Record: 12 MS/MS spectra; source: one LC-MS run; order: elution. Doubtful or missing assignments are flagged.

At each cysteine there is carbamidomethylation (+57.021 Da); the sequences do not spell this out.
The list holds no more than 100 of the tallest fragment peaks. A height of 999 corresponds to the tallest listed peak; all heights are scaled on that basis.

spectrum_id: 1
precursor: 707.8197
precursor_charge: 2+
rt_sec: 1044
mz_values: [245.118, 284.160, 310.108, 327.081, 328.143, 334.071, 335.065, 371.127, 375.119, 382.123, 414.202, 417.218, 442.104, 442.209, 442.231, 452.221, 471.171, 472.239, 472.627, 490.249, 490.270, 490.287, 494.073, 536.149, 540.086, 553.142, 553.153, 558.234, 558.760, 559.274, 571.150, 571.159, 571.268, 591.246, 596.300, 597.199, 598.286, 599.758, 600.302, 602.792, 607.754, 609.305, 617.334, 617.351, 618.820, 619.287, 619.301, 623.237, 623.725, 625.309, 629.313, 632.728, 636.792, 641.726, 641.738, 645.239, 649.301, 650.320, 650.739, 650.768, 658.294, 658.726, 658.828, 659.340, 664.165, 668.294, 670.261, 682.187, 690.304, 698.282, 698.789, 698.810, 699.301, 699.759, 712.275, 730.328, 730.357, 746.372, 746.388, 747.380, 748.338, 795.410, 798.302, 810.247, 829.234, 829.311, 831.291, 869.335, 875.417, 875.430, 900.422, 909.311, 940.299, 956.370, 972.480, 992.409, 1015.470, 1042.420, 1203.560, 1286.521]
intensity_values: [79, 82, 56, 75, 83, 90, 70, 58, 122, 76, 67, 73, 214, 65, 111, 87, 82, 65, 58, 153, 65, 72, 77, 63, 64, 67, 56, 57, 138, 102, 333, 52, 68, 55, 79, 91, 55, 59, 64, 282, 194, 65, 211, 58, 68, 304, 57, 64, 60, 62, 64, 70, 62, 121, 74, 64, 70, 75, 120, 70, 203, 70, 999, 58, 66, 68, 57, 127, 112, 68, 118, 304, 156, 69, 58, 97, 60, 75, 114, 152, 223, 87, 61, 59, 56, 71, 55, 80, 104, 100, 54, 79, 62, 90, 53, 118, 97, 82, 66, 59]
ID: LSTAS[+79.9663]EETVQNR
Confidence in the match: 0.98
Species: Homo sapiens
Identified fragments: 417.218 = y3 +QNR, 617.334 = y5 +TV, 746.372 = y6 +E, 875.417 = y7 +E, 1042.420 = y8 +S[+79.9663], 607.754 = y10++ +TA, 600.302 = y5-NH3, 1015.470 = y9-H3PO4, 558.760 = y10-H3PO4++, 1203.560 = y11-H3PO4, 284.160 = b3-H2O, 442.231 = b5-H3PO4, 571.268 = b6-H3PO4, 900.422 = b9-H3PO4, 658.828 = precursor-H3PO4++, 698.810 = precursor-H2O++, 699.301 = precursor-NH3++

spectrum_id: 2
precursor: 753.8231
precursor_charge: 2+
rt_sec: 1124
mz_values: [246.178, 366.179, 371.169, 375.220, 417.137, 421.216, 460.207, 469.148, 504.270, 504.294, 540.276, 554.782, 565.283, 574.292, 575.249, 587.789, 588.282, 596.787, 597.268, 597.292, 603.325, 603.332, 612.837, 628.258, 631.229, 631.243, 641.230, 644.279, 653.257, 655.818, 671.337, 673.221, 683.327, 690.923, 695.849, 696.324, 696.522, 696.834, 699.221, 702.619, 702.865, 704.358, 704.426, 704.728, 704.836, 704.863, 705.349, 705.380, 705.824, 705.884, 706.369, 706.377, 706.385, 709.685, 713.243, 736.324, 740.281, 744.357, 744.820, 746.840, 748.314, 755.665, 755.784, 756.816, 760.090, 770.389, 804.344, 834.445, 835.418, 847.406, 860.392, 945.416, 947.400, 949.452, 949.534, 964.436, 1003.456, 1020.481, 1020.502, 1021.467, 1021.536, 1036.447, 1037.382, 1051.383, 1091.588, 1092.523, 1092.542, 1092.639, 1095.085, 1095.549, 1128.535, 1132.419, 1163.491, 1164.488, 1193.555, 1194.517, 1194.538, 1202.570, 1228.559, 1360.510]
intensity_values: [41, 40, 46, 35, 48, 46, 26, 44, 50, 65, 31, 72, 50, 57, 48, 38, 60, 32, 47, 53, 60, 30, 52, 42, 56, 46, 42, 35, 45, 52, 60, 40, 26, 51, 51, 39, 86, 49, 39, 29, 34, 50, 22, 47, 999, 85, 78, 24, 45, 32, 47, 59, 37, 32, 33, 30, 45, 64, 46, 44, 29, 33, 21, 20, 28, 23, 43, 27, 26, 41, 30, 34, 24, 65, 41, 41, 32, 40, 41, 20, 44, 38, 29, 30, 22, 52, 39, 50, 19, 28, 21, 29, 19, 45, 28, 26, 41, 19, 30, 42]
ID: S[+79.9663]FTAADSKDEEVK
Confidence in the match: 0.98
Species: Homo sapiens
Identified fragments: 246.178 = y2 +VK, 375.220 = y3 +E, 504.270 = y4 +E, 949.452 = y8, 1020.481 = y9 +A, 596.787 = y11++ +TA, 673.221 = b6, 1132.419 = b10, 631.229 = b11++ +E, 1360.510 = b12 +V, 1003.456 = y9-NH3, 587.789 = y11-H2O++, 588.282 = y11-NH3++, 469.148 = b4-H2O, 575.249 = b6-H3PO4, 1163.491 = b11-H3PO4, 704.836 = precursor-H3PO4++, 744.820 = precursor-H2O++

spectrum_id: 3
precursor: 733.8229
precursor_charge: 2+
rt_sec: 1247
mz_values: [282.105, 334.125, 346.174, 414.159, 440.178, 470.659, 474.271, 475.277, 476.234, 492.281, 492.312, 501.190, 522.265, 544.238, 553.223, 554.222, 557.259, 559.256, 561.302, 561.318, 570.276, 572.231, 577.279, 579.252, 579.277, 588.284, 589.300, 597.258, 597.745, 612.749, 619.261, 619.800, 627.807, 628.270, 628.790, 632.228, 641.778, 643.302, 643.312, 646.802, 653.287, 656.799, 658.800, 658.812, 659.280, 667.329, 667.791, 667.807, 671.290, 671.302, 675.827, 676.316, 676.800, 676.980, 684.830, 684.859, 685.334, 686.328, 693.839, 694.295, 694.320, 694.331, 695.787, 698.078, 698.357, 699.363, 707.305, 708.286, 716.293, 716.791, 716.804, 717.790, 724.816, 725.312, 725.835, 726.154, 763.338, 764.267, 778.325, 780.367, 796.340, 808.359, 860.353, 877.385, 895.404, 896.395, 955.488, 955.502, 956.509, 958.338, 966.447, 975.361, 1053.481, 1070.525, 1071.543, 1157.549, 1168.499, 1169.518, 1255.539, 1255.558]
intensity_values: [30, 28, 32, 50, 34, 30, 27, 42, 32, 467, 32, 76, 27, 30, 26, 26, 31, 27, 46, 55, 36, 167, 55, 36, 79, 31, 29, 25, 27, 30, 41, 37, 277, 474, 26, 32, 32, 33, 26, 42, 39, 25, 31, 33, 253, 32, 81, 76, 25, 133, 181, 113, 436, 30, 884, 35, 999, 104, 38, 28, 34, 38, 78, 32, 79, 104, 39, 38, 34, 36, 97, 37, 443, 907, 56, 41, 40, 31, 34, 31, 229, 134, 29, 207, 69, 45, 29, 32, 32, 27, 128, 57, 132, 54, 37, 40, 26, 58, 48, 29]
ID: NPSDSAVHS[+79.9663]PFTK
Confidence in the match: 0.99
Species: Homo sapiens
Identified fragments: 492.281 = y4, 659.280 = y5 +S[+79.9663], 796.340 = y6 +H, 895.404 = y7 +V, 966.447 = y8 +A, 1053.481 = y9 +S, 1168.499 = y10 +D, 1255.539 = y11 +S, 628.270 = y11++, 676.800 = y12++ +P, 414.159 = b4, 501.190 = b5 +S, 572.231 = b6 +A, 671.302 = b7 +V, 808.359 = b8 +H, 975.361 = b9 +S[+79.9663], 474.271 = y4-H2O, 561.302 = y5-H3PO4, 698.357 = y6-H3PO4, 778.325 = y6-H2O, 955.502 = y9-H3PO4, 1070.525 = y10-H3PO4, 1157.549 = y11-H3PO4, 579.277 = y11-H3PO4++, 619.261 = y11-H2O++, 627.807 = y12-H3PO4++, 667.791 = y12-H2O++, 282.105 = b3-NH3, 554.222 = b6-H2O, 653.287 = b7-H2O, 877.385 = b9-H3PO4, 958.338 = b9-NH3, 544.238 = a6, 643.302 = a7, 780.367 = a8, 684.830 = precursor-H3PO4++, 724.816 = precursor-H2O++, 725.312 = precursor-NH3++, 346.174 = internal PFT, 557.259 = internal PSDSAV, 685.334 = precursor-H3PO4++ isotope, 956.509 = y9-H3PO4 isotope

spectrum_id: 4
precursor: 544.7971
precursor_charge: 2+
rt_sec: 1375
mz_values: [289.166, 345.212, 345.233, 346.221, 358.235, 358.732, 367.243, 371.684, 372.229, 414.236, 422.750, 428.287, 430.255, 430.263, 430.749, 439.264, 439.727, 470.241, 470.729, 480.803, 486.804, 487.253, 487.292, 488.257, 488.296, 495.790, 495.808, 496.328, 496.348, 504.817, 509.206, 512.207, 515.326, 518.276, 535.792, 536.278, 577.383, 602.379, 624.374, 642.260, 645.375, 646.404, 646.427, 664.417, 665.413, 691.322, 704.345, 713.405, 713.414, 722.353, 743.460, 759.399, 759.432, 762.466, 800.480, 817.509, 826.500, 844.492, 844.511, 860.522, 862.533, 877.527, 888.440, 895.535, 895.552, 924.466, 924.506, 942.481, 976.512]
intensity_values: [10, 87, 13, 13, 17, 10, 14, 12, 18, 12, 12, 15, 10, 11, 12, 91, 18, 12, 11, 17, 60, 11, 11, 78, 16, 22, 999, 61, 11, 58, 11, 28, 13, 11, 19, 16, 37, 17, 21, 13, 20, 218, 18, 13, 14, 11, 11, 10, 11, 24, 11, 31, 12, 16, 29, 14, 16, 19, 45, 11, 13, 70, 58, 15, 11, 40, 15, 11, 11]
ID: IPRPLS[+79.9663]PTK
Confidence in the match: 0.60
Competing matches: LPRPLS[+79.9663]PTK, probability 0.40
Identified fragments (first sequence): 345.212 = y3 +PTK, 512.207 = y4 +S[+79.9663], 722.353 = y6 +PL, 439.727 = y7++ +R, 488.257 = y8++ +P, 367.243 = b3 +IPR, 577.383 = b5 +PL, 942.481 = b8 +S[+79.9663]PT, 414.236 = y4-H3PO4, 624.374 = y6-H3PO4, 704.345 = y6-H2O, 877.527 = y8-H3PO4, 439.264 = y8-H3PO4++, 646.404 = b6-H3PO4, 743.460 = b7-H3PO4, 372.229 = b7-H3PO4++, 844.511 = b8-H3PO4, 924.466 = b8-H2O, 422.750 = b8-H3PO4++, 495.808 = precursor-H3PO4++, 535.792 = precursor-H2O++, 536.278 = precursor-NH3++

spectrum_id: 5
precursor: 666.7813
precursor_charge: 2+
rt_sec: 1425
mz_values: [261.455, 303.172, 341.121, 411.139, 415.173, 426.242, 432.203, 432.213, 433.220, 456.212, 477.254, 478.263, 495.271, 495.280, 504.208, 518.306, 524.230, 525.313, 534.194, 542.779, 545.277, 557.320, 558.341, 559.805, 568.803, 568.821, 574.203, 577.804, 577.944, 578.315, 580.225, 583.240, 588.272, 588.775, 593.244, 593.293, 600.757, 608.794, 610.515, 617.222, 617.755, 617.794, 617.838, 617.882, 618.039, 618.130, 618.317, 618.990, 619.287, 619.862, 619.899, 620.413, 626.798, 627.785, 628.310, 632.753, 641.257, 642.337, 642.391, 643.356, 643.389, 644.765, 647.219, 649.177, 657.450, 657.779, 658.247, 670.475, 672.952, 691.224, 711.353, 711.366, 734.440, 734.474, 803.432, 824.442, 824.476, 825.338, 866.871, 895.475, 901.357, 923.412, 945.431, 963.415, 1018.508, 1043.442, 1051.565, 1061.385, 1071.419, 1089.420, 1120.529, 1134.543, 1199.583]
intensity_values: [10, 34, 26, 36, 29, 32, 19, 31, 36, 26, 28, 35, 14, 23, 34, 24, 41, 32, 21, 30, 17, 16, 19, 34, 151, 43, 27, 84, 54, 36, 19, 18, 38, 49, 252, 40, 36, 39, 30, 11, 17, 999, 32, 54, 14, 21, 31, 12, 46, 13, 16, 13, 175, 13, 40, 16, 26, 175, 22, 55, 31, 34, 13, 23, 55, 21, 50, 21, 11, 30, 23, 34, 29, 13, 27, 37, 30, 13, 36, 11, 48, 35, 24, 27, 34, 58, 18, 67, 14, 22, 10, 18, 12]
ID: SRS[+79.9663]LS[+79.9663]PICPR
Confidence in the match: 0.85
Competing matches: S[+79.9663]RSLS[+79.9663]PICPR, probability 0.10
Species: Homo sapiens
Identified fragments (first sequence): 432.203 = y3 +CPR, 545.277 = y4 +I, 642.337 = y5 +P, 1089.420 = y8 +S[+79.9663]LS[+79.9663], 411.139 = b3 +SRS[+79.9663], 524.230 = b4 +L, 691.224 = b5 +S[+79.9663], 901.357 = b7 +PI, 1061.385 = b8 +C, 415.173 = y3-NH3, 711.366 = y6-H3PO4, 824.442 = y7-H3PO4, 1071.419 = y8-H2O, 426.242 = b4-H3PO4, 593.244 = b5-H3PO4, 963.415 = b8-H3PO4, 617.794 = precursor-H3PO4++, 657.779 = precursor-H2O++

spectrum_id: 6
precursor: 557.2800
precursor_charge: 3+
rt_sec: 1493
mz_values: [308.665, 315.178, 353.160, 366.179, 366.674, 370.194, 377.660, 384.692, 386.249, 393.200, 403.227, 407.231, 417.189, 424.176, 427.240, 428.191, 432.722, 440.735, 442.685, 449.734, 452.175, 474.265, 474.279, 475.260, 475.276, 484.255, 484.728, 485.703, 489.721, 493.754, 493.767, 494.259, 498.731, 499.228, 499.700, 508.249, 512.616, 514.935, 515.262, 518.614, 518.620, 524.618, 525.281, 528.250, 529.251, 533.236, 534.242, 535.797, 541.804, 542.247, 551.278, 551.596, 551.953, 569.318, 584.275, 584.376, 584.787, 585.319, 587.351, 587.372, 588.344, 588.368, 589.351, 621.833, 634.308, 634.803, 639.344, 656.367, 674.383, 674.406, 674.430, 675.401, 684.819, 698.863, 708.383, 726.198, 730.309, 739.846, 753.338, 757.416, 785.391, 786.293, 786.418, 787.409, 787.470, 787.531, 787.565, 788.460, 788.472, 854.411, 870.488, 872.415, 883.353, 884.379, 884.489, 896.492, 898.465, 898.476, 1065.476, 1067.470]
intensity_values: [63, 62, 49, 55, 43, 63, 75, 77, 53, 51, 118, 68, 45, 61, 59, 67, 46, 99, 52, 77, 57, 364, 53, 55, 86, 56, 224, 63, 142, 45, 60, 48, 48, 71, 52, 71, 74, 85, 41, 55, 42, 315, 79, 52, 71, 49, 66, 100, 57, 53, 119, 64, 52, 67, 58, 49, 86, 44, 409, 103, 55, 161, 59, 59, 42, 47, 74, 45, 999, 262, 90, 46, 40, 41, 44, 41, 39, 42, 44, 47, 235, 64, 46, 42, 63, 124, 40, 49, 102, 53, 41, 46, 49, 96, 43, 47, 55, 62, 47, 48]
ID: RKQSS[+79.9663]SEISLAVER
Confidence in the match: 0.45
Competing matches: RKQS[+79.9663]SSEISLAVER, probability 0.40; RKQSSS[+79.9663]EISLAVER, probability 0.15
Species: Homo sapiens
Identified fragments (first sequence): 403.227 = y3 +VER, 474.265 = y4 +A, 587.351 = y5 +L, 674.383 = y6 +S, 787.470 = y7 +I, 377.660 = b6++, 883.353 = b7 +E, 498.731 = b8++ +I, 542.247 = b9++ +S, 634.308 = b11++ +LA, 656.367 = y6-H2O, 493.767 = y9-NH3++, 684.819 = y12-NH3++, 708.383 = y13-H3PO4++, 569.318 = b5-H3PO4, 785.391 = b7-H3PO4, 393.200 = b7-H3PO4++, 898.476 = b8-H3PO4, 449.734 = b8-H3PO4++, 489.721 = b8-H2O++, 1065.476 = b9-H2O, 533.236 = b9-H2O++, 585.319 = b11-H3PO4++, 739.846 = b13-NH3++, 524.618 = precursor-H3PO4+++, 551.278 = precursor-H2O+++, 551.596 = precursor-NH3+++

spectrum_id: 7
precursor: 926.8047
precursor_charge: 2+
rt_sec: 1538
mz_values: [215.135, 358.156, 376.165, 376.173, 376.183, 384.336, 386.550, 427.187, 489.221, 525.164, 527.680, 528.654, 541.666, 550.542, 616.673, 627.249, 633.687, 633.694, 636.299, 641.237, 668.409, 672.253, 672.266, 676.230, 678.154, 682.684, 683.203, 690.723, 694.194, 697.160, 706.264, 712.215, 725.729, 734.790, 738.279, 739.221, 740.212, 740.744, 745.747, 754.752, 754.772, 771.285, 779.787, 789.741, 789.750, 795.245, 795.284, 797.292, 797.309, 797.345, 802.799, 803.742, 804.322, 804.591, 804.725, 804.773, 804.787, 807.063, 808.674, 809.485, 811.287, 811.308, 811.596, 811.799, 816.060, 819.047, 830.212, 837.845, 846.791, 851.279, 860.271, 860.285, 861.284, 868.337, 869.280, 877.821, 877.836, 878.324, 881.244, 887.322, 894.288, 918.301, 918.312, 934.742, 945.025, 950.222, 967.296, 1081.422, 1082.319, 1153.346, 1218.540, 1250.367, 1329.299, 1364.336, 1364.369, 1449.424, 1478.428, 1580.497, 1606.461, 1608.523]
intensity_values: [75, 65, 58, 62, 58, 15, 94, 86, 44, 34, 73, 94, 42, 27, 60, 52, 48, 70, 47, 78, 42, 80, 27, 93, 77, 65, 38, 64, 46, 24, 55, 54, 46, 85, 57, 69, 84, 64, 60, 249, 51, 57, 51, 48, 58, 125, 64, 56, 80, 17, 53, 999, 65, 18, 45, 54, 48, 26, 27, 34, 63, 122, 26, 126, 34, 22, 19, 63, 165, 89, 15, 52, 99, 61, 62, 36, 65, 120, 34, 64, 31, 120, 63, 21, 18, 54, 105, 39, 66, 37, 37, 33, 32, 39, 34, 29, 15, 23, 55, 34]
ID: NS[+79.9663]ATCHSEDS[+79.9663]DLEID
Confidence in the match: 0.40
Competing matches: NSAT[+79.9663]CHSEDS[+79.9663]DLEID, probability 0.35; NSATCHS[+79.9663]EDS[+79.9663]DLEID, probability 0.15
Species: Homo sapiens
Identified fragments (first sequence): 376.173 = y3 +EID, 771.285 = y6 +S[+79.9663]DL, 967.296 = b8, 1082.319 = b9 +D, 541.666 = b9++, 1364.336 = b11 +S[+79.9663]D, 682.684 = b11++, 739.221 = b12++ +L, 1606.461 = b13 +E, 803.742 = b13++, 860.285 = b14++ +I, 358.156 = y3-H2O, 633.687 = b11-H3PO4++, 754.752 = b13-H3PO4++, 811.287 = b14-H3PO4++, 851.279 = b14-H2O++, 877.821 = precursor-H3PO4++, 918.301 = precursor-NH3++

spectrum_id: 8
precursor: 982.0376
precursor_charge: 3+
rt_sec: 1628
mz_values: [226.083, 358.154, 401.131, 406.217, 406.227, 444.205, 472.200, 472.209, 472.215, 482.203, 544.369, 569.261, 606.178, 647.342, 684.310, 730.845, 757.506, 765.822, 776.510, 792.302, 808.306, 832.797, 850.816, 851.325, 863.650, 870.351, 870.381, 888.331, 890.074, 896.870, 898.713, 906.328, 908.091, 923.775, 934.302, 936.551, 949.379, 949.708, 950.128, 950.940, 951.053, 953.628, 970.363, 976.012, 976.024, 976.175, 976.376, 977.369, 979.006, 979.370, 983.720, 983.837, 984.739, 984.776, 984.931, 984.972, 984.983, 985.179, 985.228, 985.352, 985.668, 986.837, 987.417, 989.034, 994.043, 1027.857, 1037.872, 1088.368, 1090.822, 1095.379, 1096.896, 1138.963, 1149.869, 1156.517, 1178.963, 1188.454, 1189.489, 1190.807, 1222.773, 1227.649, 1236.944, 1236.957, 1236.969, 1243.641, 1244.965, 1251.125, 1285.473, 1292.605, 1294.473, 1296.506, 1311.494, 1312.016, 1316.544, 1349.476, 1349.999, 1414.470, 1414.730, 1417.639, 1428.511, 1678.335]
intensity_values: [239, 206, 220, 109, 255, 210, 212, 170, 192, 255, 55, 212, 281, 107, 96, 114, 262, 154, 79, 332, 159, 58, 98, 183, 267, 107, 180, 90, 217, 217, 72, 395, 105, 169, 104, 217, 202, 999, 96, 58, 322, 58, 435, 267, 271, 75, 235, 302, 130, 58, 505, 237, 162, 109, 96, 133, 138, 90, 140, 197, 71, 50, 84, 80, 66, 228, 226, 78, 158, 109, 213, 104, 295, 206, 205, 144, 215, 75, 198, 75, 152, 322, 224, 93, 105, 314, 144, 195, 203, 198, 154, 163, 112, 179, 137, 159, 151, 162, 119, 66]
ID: VEENPDADS[+79.9663]DFDAKSS[+79.9663]ADDEIEETR
Confidence in the match: 0.45
Competing matches: VEENPDADS[+79.9663]DFDAKS[+79.9663]SADDEIEETR, probability 0.30; VEENPDADSDFDAKS[+79.9663]S[+79.9663]ADDEIEETR, probability 0.15
Species: Homo sapiens
Identified fragments (first sequence): 647.342 = y5, 765.822 = y13++, 896.870 = y15++ +FD, 1037.872 = y17++ +S[+79.9663]D, 1095.379 = y18++ +D, 1236.957 = y21++ +PDA, 358.154 = b3 +VEE, 472.200 = b4 +N, 569.261 = b5 +P, 870.351 = b8 +DAD, 1414.470 = b12, 850.816 = b15++ +AKS, 934.302 = b16++ +S[+79.9663], 1244.965 = y22-H3PO4++, 1285.473 = y22-NH3++, 1349.476 = y23-H2O++, 1349.999 = y23-NH3++, 949.379 = precursor-H3PO4+++, 976.024 = precursor-H2O+++, 976.376 = precursor-NH3+++

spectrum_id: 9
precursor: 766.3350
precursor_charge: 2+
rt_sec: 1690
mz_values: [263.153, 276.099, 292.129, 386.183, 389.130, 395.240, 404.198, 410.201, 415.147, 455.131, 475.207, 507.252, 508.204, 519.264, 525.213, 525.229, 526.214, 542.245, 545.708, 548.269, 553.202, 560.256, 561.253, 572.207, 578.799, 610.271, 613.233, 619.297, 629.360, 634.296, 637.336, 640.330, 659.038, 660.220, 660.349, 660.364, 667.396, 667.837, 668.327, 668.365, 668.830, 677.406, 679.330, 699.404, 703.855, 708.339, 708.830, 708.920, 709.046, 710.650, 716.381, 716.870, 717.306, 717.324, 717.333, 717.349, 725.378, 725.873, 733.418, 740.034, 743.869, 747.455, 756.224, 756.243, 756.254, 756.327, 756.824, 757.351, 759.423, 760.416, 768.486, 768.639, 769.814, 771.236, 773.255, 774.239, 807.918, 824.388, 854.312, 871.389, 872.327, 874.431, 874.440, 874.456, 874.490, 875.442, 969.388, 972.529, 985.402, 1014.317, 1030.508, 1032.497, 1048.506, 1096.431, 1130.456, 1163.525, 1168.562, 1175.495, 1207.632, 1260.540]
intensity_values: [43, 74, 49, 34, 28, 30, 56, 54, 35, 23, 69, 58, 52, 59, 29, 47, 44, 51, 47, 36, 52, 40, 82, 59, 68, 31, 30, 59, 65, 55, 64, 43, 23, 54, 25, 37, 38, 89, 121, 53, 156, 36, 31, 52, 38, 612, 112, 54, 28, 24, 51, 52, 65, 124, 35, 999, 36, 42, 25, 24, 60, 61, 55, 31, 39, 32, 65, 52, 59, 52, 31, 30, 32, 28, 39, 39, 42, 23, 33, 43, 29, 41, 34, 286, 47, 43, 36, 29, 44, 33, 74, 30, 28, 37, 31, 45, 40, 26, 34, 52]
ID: RNFELVDSS[+79.9663]PCK
Confidence in the match: 0.55
Competing matches: RNFELVDS[+79.9663]SPCK, probability 0.45
Species: Homo sapiens
Identified fragments (first sequence): 404.198 = y3 +PCK, 773.255 = y6 +DSS[+79.9663], 872.327 = y7 +V, 985.402 = y8 +L, 660.349 = b5, 759.423 = b6 +V, 874.440 = b7 +D, 560.256 = y5-H3PO4, 756.224 = y6-NH3, 854.312 = y7-H2O, 1096.431 = y9-H2O, 1030.508 = b9-H3PO4, 717.349 = precursor-H3PO4++

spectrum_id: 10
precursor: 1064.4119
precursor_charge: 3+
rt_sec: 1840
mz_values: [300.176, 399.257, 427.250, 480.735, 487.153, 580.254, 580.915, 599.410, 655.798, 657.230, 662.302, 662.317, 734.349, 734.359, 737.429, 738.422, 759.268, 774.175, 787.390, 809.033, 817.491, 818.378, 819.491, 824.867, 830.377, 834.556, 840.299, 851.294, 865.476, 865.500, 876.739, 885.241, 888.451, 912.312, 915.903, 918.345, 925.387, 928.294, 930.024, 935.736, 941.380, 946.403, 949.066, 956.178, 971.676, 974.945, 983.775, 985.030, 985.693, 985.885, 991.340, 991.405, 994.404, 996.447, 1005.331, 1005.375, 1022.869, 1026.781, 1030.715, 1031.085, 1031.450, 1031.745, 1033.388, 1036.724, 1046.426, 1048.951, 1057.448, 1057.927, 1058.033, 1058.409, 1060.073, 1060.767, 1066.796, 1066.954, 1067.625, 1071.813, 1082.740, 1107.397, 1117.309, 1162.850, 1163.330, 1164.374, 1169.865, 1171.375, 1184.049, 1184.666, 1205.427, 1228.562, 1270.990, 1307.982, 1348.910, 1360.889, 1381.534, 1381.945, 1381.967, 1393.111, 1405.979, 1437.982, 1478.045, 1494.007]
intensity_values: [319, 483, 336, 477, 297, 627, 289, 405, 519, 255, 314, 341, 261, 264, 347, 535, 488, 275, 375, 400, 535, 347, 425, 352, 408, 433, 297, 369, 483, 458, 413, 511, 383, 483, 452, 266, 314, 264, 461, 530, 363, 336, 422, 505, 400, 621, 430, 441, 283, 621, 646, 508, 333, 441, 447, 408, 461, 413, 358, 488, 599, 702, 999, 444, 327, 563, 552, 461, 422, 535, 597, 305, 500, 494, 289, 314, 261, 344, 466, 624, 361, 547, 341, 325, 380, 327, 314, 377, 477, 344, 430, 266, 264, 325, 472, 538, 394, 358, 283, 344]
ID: LWAQDGS[+79.9663]EDEPPKDS[+79.9663]DGEDPETAAVGCR
Confidence in the match: 0.55
Identified fragments: 734.359 = y7, 480.735 = y9++ +PE, 300.176 = b2 +LW, 1046.426 = y19-H2O++, 1107.397 = b19-H2O++, 1031.745 = precursor-H3PO4+++, 1058.409 = precursor-H2O+++

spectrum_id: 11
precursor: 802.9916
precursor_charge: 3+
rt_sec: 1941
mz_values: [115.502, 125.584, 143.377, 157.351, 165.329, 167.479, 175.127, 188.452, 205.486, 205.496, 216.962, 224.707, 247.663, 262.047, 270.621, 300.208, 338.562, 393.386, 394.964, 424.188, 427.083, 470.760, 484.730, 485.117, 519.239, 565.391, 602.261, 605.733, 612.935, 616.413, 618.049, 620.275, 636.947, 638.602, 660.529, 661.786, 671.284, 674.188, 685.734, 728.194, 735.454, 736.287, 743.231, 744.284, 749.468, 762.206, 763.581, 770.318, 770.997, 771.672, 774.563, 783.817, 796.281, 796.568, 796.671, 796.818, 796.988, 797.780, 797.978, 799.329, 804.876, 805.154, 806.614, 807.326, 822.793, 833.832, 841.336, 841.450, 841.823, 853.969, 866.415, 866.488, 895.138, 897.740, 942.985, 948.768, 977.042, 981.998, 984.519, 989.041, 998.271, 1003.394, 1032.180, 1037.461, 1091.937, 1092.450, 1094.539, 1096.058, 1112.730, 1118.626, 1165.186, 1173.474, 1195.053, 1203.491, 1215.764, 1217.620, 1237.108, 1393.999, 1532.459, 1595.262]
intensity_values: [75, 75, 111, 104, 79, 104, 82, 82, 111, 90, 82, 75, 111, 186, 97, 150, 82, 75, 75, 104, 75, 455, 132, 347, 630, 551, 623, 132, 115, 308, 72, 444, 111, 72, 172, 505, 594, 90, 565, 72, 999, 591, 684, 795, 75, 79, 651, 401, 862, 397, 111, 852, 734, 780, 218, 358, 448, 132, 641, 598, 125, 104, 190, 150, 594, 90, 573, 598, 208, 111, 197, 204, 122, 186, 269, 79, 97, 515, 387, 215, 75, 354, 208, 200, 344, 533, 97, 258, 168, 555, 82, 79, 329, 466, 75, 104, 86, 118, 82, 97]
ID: SHDFYSHELSS[+79.9663]PVDS[+79.9663]PSSLR
Confidence in the match: 0.55
Competing matches: SHDFYSHELSS[+79.9663]PVDSPS[+79.9663]SLR, probability 0.10; SHDFYSHELSS[+79.9663]PVDSPSS[+79.9663]LR, probability 0.10; SHDFYSHELS[+79.9663]SPVDS[+79.9663]PSSLR, probability 0.05
Species: Homo sapiens
Identified fragments (first sequence): 841.336 = y7, 1037.461 = y9 +PV, 519.239 = y9++, 1091.937 = y18++, 1003.394 = b8, 1203.491 = b10 +LS, 602.261 = b10++, 783.817 = b13++ +S[+79.9663]PV, 796.988 = precursor-H2O+++

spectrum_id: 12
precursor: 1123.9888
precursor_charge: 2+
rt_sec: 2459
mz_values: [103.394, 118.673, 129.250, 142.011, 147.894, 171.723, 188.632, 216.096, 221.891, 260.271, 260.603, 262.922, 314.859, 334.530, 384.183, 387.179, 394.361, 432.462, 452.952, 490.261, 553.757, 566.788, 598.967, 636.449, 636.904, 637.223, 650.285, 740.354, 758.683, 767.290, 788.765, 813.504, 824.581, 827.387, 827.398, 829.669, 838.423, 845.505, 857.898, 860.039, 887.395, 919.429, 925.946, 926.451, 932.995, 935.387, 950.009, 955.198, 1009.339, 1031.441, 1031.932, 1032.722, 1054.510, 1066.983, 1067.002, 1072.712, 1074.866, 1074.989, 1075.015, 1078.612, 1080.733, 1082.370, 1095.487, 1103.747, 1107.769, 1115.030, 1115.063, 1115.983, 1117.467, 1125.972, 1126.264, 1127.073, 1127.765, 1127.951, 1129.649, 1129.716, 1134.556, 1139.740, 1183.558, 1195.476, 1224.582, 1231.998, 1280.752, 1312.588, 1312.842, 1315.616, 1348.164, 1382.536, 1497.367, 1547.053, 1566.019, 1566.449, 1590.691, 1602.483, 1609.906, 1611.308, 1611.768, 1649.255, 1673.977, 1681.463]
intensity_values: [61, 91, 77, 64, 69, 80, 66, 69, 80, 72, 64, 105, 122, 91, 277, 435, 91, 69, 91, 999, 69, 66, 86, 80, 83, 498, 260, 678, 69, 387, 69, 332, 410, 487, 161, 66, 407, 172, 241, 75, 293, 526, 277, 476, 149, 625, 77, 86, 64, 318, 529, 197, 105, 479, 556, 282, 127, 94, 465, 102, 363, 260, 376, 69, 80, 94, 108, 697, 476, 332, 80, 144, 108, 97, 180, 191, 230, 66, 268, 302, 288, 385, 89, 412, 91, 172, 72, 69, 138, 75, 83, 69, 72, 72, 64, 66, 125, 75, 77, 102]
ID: VSGS[+79.9663]PEQAVEENLSSYSLDR
Confidence in the match: 0.80
Competing matches: VS[+79.9663]GSPEQAVEENLSSYSLDR, probability 0.10
Species: Homo sapiens
Identified fragments (first sequence): 490.261 = y4, 740.354 = y6 +SY, 827.387 = y7 +S, 1054.510 = y9 +NL, 1183.558 = y10 +E, 1312.588 = y11 +E, 637.223 = b6, 935.387 = b9 +QAV, 1095.487 = b11-H3PO4, 1075.015 = precursor-H3PO4++

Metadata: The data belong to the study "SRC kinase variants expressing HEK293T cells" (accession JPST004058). Species of origin: Homo sapiens. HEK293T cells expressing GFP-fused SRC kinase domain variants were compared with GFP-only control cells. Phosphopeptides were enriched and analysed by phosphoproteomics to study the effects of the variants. Sample conditions: strain: HEK293T; material: cell lysate; extract: TiO2 phosphopeptide enrichment; genotype: GFP only (control). The proteins had been digested by trypsin.